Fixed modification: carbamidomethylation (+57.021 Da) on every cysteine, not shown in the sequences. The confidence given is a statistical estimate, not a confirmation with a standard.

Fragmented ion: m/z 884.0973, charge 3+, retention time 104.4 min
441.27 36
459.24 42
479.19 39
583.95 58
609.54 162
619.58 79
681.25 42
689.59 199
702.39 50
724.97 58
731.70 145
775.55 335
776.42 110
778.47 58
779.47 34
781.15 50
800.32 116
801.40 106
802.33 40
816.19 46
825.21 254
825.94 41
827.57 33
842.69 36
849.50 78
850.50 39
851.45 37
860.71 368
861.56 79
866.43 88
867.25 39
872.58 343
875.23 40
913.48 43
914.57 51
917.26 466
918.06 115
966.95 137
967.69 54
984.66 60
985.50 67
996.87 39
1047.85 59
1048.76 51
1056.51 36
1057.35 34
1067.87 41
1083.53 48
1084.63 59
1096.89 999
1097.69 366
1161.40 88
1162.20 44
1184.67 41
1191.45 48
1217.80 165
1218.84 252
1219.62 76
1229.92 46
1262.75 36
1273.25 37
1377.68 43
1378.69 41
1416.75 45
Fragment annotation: 441.27 b4-H2O, 459.24 b4, 609.54 y11^2, 689.59 y12^2, 724.97 y13^2, 731.70 y20^3, 775.55 y14^2, 778.47 y6, 779.47 y6 13C, 800.32 b7-H2O, 825.21 y15^2, 849.50 y7, 850.50 y7 13C, 860.71 y16^2, 913.48 b8-H2O, 917.26 y17^2, 966.95 y18^2, 985.50 b9-NH3, 1083.53 b10-H2O, 1084.63 b10-NH3, 1096.89 y20^2, 1161.40 y21^2, 1184.67 b11-H2O, 1217.80 y11, 1377.68 y12, 1378.69 y12 13C
Assignment: QSNEPYVLAVTACPTGIAHTYMAR
How sure: 99%
Could also be: none
Chemical formula: C115H180N32O36S2 | Calculated monoisotopic mass: 2649.2679 Da | Precursor error: +0.8 ppm | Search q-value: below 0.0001 | From protein: Fructose specific permease (fruA, A0A0H3K6P9) | Protein's organism: Staphylococcus aureus | Order not shown by the fragments: Q1-N3, P5-Y6, P14-I17, H19-R24

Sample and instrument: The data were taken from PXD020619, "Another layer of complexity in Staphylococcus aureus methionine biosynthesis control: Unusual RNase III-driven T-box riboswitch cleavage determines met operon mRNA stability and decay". Species of origin: Staphylococcus aureus subsp. aureus str. Newman. Peptides were generated by digestion with trypsin. Fragmented using CID. The fragment scans are low resolution (about ±0.5 m/z).